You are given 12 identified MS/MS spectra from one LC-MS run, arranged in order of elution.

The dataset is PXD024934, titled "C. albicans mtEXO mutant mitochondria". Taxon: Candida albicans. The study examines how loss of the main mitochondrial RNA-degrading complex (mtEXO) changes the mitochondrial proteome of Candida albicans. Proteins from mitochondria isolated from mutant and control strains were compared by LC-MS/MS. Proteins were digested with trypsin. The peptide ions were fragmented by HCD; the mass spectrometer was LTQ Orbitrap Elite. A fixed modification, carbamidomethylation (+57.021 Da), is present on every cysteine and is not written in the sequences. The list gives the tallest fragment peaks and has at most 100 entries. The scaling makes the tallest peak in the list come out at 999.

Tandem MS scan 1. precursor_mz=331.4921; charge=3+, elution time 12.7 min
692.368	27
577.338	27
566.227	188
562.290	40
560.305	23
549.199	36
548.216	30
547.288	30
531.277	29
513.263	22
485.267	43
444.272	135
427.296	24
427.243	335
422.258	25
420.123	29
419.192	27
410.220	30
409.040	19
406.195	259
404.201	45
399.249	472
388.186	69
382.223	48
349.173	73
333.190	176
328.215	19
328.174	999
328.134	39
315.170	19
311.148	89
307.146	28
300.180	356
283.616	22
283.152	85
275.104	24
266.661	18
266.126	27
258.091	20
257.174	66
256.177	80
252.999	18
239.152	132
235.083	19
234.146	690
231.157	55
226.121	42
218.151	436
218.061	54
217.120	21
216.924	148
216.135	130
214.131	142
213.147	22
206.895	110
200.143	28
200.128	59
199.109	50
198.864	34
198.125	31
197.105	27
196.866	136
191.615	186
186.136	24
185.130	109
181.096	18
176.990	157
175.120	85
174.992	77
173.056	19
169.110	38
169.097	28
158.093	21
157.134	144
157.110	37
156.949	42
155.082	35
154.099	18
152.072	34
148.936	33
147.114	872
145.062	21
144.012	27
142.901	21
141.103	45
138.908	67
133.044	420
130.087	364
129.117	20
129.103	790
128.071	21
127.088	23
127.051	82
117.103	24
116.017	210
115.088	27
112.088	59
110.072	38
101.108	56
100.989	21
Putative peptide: RGNVCGDSK (confident)
Precursor mass error: +4.0 ppm; Protein match: Elongation factor 1-alpha 1 (TEF1, P0CY35)
Peak annotations: {"y1": 147.114, "y2": 234.146, "y3": 349.173, "y4": 406.195, "y5": 566.227, "y5++": 283.616, "b2": 214.131, "b3": 328.174, "b4": 427.243, "y1-H2O": 129.103, "y1-NH3": 130.087, "y2-H2O": 216.135, "y2-NH3": 217.120, "y4-H2O": 388.186, "y5-H2O": 548.216, "y5-NH3": 549.199, "y5-NH3++": 275.104, "b2-NH3": 197.105, "b3-NH3": 311.148, "b4-NH3": 410.220, "a2": 186.136, "a3": 300.180, "a4": 399.249, "internal-GD-CO": 145.062, "internal-GD": 173.056, "internal-CG": 218.061, "internal-CGDS": 420.123, "imm(K)": 101.108, "imm(R-NH3)": 112.088, "imm(C(cam))": 133.044}

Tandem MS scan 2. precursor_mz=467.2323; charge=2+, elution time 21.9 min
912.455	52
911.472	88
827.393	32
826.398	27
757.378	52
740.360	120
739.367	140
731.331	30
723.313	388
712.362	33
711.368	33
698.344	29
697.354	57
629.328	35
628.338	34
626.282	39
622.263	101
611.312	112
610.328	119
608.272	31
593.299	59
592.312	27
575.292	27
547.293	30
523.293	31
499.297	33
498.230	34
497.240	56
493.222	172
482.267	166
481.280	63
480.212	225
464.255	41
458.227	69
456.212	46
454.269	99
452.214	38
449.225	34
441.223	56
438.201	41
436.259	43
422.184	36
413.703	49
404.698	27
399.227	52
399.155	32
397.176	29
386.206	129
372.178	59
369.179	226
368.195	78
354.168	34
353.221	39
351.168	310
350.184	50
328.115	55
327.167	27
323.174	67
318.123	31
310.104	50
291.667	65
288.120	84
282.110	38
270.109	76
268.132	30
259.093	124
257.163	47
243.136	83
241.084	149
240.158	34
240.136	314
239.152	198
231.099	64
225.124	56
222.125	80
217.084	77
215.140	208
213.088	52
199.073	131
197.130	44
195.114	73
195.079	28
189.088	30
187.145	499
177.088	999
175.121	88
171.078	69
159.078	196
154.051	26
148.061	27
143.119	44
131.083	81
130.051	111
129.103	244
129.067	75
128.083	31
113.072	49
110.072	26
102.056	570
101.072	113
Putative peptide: QKEIEESA (confident)
Precursor mass error: +5.3 ppm; Protein match: Cytochrome c oxidase subunit 9, mitochondrial (COX9, A0A1D8PHI5)
Peak annotations: {"y2": 177.088, "b2": 257.163, "b3": 386.206, "b4": 499.297, "b5": 628.338, "b6": 757.378, "y2-H2O": 159.078, "y3-H2O": 288.120, "b2-H2O": 239.152, "b2-NH3": 240.136, "b3-H2O": 368.195, "b3-NH3": 369.179, "b4-H2O": 481.280, "b4-NH3": 482.267, "b5-H2O": 610.328, "b5-NH3": 611.312, "b6-H2O": 739.367, "b7-H2O": 826.398, "b7-NH3": 827.393, "b7-H2O++": 413.703, "a1": 101.072, "precursor-H2O++": 458.227, "internal-EIE-H2O": 354.168, "internal-EIE": 372.178, "imm(E)": 102.056}

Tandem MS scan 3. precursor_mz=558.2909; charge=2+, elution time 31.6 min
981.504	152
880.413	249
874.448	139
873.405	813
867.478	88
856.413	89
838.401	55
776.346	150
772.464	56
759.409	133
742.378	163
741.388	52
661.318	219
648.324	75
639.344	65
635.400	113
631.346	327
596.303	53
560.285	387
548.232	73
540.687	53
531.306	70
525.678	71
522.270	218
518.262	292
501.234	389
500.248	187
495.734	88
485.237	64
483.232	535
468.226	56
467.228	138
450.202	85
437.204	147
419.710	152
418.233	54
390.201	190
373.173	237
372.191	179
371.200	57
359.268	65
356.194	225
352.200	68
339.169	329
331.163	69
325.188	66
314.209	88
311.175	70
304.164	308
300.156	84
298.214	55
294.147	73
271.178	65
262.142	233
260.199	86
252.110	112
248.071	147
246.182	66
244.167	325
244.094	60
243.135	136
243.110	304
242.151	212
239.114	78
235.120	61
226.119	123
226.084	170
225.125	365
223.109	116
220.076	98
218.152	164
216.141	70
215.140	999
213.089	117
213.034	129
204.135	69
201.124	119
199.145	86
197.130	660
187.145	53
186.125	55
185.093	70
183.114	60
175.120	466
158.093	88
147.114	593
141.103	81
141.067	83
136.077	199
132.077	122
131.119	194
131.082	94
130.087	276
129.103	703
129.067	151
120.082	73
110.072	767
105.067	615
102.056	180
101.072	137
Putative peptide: ELNQLQQDK (confident)
Precursor mass error: +4.8 ppm; Protein match: SAM complex subunit (SAM50, A0A1D8PKC1)
Peak annotations: {"y1": 147.114, "y2": 262.142, "y3": 390.201, "y4": 518.262, "y5": 631.346, "y6": 759.409, "b2": 243.135, "b4": 485.237, "y1-H2O": 129.103, "y1-NH3": 130.087, "y3-H2O": 372.191, "y3-NH3": 373.173, "y4-H2O": 500.248, "y4-NH3": 501.234, "y6-H2O": 741.388, "y6-NH3": 742.378, "y6-H2O++": 371.200, "b2-H2O": 225.125, "b3-H2O": 339.169, "b4-H2O": 467.228, "a1": 102.056, "a2": 215.140, "internal-LNQ": 356.194, "imm(Q)": 101.072}

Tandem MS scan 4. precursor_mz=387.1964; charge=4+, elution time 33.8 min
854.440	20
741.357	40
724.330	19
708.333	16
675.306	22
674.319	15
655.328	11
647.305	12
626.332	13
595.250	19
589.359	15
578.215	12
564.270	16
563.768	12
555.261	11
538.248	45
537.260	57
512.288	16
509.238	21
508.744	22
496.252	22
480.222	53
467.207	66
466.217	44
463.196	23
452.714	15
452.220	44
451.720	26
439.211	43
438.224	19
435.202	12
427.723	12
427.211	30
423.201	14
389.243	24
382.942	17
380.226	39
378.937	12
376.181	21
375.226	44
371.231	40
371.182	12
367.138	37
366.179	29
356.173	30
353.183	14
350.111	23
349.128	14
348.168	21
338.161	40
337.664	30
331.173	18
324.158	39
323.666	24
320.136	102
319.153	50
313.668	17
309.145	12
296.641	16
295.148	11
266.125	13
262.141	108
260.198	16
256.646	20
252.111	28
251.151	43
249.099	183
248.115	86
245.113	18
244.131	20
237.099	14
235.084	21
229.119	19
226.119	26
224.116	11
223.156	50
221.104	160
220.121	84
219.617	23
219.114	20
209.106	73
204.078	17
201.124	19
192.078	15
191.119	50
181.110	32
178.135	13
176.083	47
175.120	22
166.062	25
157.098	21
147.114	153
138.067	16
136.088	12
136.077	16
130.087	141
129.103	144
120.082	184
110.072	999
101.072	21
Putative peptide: QHAFAHIDNHLDK (confident)
Precursor mass error: +5.2 ppm; Protein match: Elongation factor 3 (CEF3, P25997)
Peak annotations: {"y1": 147.114, "y2": 262.141, "y3": 375.226, "y4": 512.288, "y4++": 256.646, "y5": 626.332, "y5++": 313.668, "y6": 741.357, "y6++": 371.182, "y7": 854.440, "y7++": 427.723, "y8++": 496.252, "y8+++": 331.173, "b2": 266.125, "y1-H2O": 129.103, "y1-NH3": 130.087, "y2-H2O": 244.131, "y2-NH3": 245.113, "y6-NH3": 724.330, "b2-H2O": 248.115, "b2-NH3": 249.099, "b3-H2O": 319.153, "b3-NH3": 320.136, "b4-H2O": 466.217, "b4-NH3": 467.207, "b5-H2O": 537.260, "b5-NH3": 538.248, "b6-H2O": 674.319, "b6-NH3": 675.306, "b6-H2O++": 337.664, "b8-H2O++": 451.720, "b9-H2O++": 508.744, "b9-NH3++": 509.238, "a1": 101.072, "precursor-NH3++++": 382.942, "internal-HA-CO": 181.110, "internal-AF-CO": 191.119, "internal-ID-CO": 201.124, "internal-HA": 209.106, "internal-AF": 219.114, "internal-HI-CO": 223.156, "internal-NH-CO": 224.116, "internal-ID": 229.119, "internal-HI": 251.151, "internal-NH": 252.111, "internal-HAF": 356.173, "internal-HID": 366.179, "internal-DNH": 367.138, "internal-HAFA": 427.211, "internal-HIDN": 480.222, "imm(H)": 110.072, "imm(F)": 120.082}

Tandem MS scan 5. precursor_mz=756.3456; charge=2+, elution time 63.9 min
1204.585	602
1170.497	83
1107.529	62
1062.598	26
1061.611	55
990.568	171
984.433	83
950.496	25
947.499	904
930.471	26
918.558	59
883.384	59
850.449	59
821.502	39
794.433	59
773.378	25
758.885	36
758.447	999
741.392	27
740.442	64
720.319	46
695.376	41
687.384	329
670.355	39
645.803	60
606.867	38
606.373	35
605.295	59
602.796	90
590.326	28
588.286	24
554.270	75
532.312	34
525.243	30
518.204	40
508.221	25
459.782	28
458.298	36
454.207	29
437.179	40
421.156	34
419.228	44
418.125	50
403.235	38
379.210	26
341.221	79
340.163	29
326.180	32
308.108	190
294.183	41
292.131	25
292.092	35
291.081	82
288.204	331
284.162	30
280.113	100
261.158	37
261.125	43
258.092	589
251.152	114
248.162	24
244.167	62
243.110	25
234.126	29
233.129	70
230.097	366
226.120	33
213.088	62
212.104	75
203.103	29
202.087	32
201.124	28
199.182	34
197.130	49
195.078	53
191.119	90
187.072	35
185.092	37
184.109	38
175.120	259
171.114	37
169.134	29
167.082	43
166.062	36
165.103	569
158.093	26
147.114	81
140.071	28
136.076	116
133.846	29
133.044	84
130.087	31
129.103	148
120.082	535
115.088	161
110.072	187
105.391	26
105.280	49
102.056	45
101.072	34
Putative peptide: FCPCPYPSSQIR (confident)
Precursor mass error: +4.6 ppm; Protein match: Long chronological lifespan protein 2 (LCL2, Q59PT4)
Peak annotations: {"y1": 175.120, "y2": 288.204, "y5": 590.326, "y6": 687.384, "y7": 850.449, "y8": 947.499, "y9": 1107.529, "y9++": 554.270, "y10": 1204.585, "y10++": 602.796, "b2": 308.108, "y1-NH3": 158.093, "y6-NH3": 670.355, "y8-NH3": 930.471, "a2": 280.113, "internal-CPC": 418.125, "internal-CPY": 421.156, "imm(Q)": 101.072, "imm(F)": 120.082, "imm(C(cam))": 133.044, "imm(Y)": 136.076}

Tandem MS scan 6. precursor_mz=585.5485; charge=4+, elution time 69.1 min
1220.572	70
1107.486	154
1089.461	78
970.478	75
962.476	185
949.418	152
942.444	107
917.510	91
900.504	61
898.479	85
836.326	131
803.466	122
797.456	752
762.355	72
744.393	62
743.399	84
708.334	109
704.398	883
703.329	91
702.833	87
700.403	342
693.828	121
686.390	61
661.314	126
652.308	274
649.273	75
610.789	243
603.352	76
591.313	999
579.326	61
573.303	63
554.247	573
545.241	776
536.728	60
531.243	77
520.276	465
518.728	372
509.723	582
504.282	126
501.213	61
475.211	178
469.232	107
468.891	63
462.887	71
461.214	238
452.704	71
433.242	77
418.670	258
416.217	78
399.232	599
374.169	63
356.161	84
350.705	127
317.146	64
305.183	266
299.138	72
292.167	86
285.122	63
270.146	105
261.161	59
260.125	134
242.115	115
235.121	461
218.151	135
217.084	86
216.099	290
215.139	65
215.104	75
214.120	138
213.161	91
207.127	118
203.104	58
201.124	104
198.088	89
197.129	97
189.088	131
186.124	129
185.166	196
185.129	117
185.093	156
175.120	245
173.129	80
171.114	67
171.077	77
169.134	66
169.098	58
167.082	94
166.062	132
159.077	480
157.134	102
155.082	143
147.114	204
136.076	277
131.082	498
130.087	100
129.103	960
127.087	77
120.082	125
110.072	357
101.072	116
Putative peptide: SEHSHSNGISALTTNVLASQSAK (confident)
Precursor mass error: +5.8 ppm; Protein match: Cytochrome b-c1 complex reductase subunit, mitochondrial (COR1, A0A1D8PP59)
Peak annotations: {"y1": 147.114, "y2": 218.151, "y3": 305.183, "y4": 433.242, "y5": 520.276, "y6": 591.313, "y7": 704.398, "y8": 803.466, "y9": 917.510, "b2": 217.084, "b8": 836.326, "b8++": 418.670, "b9": 949.418, "b9++": 475.211, "b9+++": 317.146, "b10++": 518.728, "b11": 1107.486, "b11++": 554.247, "b12": 1220.572, "b12++": 610.789, "b13++": 661.314, "y1-H2O": 129.103, "y1-NH3": 130.087, "y2-NH3": 201.124, "y4-NH3": 416.217, "y6-H2O": 573.303, "y7-H2O": 686.390, "b10-H2O++": 509.723, "b11-H2O++": 545.241, "b13-H2O++": 652.308, "b14-H2O++": 702.833, "b14-NH3++": 703.329, "a2": 189.088, "internal-AL-CO": 157.134, "internal-GI": 171.114, "internal-TT-H2O": 185.093, "internal-AL": 185.129, "internal-VL-CO": 185.166, "internal-NV-CO": 186.124, "internal-LT-H2O": 197.129, "internal-TN-H2O": 198.088, "internal-TT": 203.104, "internal-VL": 213.161, "internal-NV": 214.120, "internal-LT": 215.139, "internal-TN": 216.099, "internal-ASQS": 374.169, "imm(Q)": 101.072, "imm(H)": 110.072}
Probable co-eluting peptide: SATPGSSTSIPHPHVTSADYKPPVTIDR [z=5] - b2 159.077, y1 175.120, b3 260.125, y4 504.282, y5 603.352, y6 700.403, y7 797.456

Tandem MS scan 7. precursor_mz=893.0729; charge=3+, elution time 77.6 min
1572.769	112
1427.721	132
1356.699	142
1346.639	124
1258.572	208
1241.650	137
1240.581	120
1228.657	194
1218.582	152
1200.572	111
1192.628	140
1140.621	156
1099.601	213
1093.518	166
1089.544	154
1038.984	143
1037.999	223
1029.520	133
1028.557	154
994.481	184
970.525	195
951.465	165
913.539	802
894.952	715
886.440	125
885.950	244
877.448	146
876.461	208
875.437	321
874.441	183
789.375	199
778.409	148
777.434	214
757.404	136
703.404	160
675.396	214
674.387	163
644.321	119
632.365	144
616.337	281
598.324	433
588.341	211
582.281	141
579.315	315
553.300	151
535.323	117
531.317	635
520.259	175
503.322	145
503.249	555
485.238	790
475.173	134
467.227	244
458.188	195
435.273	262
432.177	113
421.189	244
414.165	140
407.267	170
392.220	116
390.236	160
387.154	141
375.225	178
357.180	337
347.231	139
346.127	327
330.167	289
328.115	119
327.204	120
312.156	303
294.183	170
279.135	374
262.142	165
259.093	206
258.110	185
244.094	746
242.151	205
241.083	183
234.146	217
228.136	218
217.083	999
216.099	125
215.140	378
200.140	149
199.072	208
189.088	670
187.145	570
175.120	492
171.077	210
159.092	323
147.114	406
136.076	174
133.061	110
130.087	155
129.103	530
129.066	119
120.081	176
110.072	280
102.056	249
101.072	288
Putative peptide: SEEEQSSGAESEAQEADPLAELKDK (confident)
Precursor mass error: +3.1 ppm; Protein match: GrpE protein homolog (MGE1, Q5A9E1)
Peak annotations: {"y1": 147.114, "y2": 262.142, "y3": 390.236, "y4": 503.322, "y5": 632.365, "y6": 703.404, "y8": 913.539, "y9": 1028.557, "y10": 1099.601, "y11": 1228.657, "y12": 1356.699, "y19++": 994.481, "y20++": 1037.999, "b2": 217.083, "b3": 346.127, "b4": 475.173, "y1-H2O": 129.103, "y1-NH3": 130.087, "y21-NH3++": 1093.518, "b2-H2O": 199.072, "b3-H2O": 328.115, "a2": 189.088, "internal-SGA": 216.099, "internal-GAE": 258.110, "internal-EEQ": 387.154, "internal-EQSS": 432.177, "internal-EAQE": 458.188, "imm(Q)": 101.072, "imm(E)": 102.056}

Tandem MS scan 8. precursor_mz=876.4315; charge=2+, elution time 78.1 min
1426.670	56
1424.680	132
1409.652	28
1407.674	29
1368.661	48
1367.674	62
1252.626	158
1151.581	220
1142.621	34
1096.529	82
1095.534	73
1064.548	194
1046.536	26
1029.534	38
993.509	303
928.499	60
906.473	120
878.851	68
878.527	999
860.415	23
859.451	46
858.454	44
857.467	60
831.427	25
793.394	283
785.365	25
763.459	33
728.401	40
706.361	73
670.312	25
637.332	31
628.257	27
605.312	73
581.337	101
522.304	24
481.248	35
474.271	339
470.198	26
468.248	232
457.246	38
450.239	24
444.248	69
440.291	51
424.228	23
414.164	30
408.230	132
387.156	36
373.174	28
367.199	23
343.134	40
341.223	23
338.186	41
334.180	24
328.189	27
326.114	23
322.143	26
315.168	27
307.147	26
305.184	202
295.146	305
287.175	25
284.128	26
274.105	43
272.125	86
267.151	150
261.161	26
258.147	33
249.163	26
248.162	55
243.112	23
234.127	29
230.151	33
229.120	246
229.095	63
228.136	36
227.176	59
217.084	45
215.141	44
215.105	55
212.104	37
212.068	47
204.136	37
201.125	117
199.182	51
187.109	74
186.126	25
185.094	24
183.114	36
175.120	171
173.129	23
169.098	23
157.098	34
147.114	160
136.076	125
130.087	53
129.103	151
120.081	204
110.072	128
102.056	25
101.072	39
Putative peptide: IDVGDTSASLSTMPTTR (confident)
Precursor mass error: +4.4 ppm; Protein match: Sphingosine N-acyltransferase (LAG1, Q5A879)
Peak annotations: {"y1": 175.120, "y4": 474.271, "y5": 605.312, "y6": 706.361, "y7": 793.394, "y8": 906.473, "y9": 993.509, "y10": 1064.548, "y11": 1151.581, "y12": 1252.626, "y14": 1424.680, "b2": 229.120, "b3": 328.189, "y4-NH3": 457.246, "y10-H2O": 1046.536, "b4-H2O": 367.199, "b7-H2O": 670.312, "a2": 201.125, "internal-DVG": 272.125, "internal-GDT": 274.105, "internal-VGDT": 373.174, "internal-DVGD": 387.156}

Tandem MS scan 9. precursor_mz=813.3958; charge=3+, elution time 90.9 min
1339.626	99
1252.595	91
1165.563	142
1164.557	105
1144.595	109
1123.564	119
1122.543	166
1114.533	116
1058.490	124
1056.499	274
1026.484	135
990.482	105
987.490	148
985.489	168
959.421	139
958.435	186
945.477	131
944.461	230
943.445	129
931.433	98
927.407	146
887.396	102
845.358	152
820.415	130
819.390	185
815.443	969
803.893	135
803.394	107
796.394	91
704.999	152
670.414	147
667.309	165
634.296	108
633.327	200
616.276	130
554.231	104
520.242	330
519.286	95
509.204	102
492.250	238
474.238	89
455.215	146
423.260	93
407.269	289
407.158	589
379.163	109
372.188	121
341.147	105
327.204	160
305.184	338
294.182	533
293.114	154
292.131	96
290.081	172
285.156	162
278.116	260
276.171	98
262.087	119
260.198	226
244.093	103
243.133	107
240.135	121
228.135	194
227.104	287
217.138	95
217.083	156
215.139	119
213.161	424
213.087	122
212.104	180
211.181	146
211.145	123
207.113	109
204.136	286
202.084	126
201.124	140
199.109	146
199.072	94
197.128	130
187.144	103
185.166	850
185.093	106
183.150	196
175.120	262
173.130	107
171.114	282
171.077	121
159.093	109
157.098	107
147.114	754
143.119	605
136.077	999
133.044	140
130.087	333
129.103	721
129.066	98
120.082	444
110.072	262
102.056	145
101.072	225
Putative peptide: VINPEIDEYDKHGTMCLYIK (fairly confident)
Precursor mass error: -0.1 ppm; Protein match: Oxidoreductase (CAALFM_C502740WA, Q5AG85)
Peak annotations: {"y1": 147.114, "y2": 260.198, "y3": 423.260, "y8": 985.489, "y9": 1122.543, "y15++": 943.445, "y17++": 1056.499, "b2": 213.161, "b3": 327.204, "y1-H2O": 129.103, "y1-NH3": 130.087, "a2": 185.166, "internal-NPE": 341.147, "internal-PEID": 455.215, "imm(E)": 102.056, "imm(H)": 110.072, "imm(C(cam))": 133.044, "imm(Y)": 136.077}

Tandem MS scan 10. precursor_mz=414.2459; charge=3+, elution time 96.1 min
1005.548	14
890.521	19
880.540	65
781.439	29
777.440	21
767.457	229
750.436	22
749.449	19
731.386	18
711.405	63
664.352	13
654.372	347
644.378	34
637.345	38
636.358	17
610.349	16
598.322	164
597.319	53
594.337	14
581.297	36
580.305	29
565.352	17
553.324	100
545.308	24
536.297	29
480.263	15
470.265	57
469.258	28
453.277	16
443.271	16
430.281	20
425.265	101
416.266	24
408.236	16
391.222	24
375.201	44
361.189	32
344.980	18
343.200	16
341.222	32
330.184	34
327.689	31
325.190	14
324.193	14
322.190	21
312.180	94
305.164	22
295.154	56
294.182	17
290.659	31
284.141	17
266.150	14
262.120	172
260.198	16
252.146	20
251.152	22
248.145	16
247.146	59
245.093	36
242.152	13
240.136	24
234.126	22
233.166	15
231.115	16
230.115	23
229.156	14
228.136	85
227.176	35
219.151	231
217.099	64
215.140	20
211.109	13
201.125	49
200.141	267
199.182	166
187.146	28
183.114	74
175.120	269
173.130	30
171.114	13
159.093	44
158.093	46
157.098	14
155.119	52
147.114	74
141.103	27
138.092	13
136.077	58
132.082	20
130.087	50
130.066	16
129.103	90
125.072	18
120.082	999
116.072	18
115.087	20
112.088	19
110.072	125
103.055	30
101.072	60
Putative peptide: VFNLLTQLHR (confident)
Precursor mass error: +5.7 ppm; Protein match: ATP-binding cassette long-chain fatty acid transporter (PXA1, A0A1D8PRN3)
Peak annotations: {"y1": 175.120, "y2": 312.180, "y3": 425.265, "y4": 553.324, "y5": 654.372, "y5++": 327.689, "y6": 767.457, "y7": 880.540, "b2": 247.146, "b3": 361.189, "y1-NH3": 158.093, "y2-NH3": 295.154, "y4-NH3": 536.297, "y5-H2O": 636.358, "y5-NH3": 637.345, "y6-H2O": 749.449, "y6-NH3": 750.436, "a2": 219.151, "internal-LT-CO": 187.146, "internal-LL-CO": 199.182, "internal-NL-CO": 200.141, "internal-LT": 215.140, "internal-LL": 227.176, "internal-NL": 228.136, "internal-TQ": 230.115, "internal-FN-CO": 234.126, "internal-QL": 242.152, "internal-LH": 251.152, "internal-FN": 262.120, "internal-LTQ-H2O": 325.190, "internal-NLL": 341.222, "internal-LTQ": 343.200, "internal-TQLH": 480.263, "imm(Q)": 101.072, "imm(H)": 110.072, "imm(R-NH3)": 112.088, "imm(F)": 120.082}

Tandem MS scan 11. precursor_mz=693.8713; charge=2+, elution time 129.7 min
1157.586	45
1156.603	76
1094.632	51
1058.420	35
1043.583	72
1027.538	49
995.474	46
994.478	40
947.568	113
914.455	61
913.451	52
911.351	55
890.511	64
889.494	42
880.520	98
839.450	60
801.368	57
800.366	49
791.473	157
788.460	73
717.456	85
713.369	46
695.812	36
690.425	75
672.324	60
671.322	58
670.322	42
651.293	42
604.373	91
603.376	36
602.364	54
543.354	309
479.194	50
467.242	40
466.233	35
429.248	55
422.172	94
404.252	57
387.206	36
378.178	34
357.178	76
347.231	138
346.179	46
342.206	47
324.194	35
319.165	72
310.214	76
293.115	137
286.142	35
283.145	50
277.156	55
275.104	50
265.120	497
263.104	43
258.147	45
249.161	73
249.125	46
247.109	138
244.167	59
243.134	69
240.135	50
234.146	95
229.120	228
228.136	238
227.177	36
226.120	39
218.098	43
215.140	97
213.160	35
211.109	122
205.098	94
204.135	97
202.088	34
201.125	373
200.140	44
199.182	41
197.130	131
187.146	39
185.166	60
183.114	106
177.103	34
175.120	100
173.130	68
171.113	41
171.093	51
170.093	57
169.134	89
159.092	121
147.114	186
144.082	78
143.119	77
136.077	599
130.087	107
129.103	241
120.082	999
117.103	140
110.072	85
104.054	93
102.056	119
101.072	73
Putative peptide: EYFGVTFPVLSK (confident)
Precursor mass error: +3.6 ppm; Protein match: Glutathione peroxidase (GPX2, Q59WW8)
Peak annotations: {"y1": 147.114, "y2": 234.146, "y3": 347.231, "y5": 543.354, "y6": 690.425, "y7": 791.473, "y9": 947.568, "y10": 1094.632, "b2": 293.115, "y1-H2O": 129.103, "y1-NH3": 130.087, "b2-H2O": 275.104, "b3-H2O": 422.172, "b4-H2O": 479.194, "a1": 102.056, "a2": 265.120, "internal-GVT-H2O": 240.135, "internal-GVT": 258.147, "internal-PVL": 310.214, "internal-TFP": 346.179, "imm(F)": 120.082, "imm(Y)": 136.077}

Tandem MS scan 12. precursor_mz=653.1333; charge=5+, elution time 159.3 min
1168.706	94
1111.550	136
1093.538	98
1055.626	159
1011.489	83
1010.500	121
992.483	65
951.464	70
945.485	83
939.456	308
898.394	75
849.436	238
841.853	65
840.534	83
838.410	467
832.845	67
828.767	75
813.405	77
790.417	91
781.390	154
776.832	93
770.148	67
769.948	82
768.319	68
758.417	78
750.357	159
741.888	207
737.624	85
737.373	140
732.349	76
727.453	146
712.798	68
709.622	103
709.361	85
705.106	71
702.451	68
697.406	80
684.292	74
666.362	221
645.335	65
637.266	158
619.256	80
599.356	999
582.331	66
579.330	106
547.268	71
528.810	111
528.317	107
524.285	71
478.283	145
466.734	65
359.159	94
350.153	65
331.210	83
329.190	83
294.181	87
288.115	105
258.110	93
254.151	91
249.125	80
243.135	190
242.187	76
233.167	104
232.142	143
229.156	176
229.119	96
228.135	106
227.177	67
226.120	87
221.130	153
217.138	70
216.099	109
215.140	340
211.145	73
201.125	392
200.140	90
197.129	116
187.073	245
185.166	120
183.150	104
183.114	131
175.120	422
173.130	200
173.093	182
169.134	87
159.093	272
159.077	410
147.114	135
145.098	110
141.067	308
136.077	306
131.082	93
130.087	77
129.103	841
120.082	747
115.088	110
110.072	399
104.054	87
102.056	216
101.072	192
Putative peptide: ADIEWYDHNDVDHLEQILSQLKPVLDR (fairly confident)
Precursor mass error: +6.1 ppm; Protein match: serine C-palmitoyltransferase (CAALFM_CR08640CA, Q5A325)
Peak annotations: {"y1": 175.120, "y5": 599.356, "y6": 727.453, "y7": 840.534, "y9": 1055.626, "y9++": 528.317, "y10": 1168.706, "y13++": 769.948, "y20+++": 790.417, "y21+++": 828.767, "b2": 187.073, "y4-NH3++": 243.135, "y5-NH3": 582.331, "a2": 159.077, "imm(Q)": 101.072, "imm(E)": 102.056, "imm(H)": 110.072, "imm(Y)": 136.077, "imm(W)": 159.093}
Probable co-eluting peptide: TGEAFMIVTATGDSTFVGR [z=3] - y2 232.142, y3 331.210, b4 359.159, y4 478.283, y5 579.330, b6 637.266, y6 666.362, b7 750.357, y7 781.390, y8 838.410, y9 939.456, y10 1010.500, y11 1111.550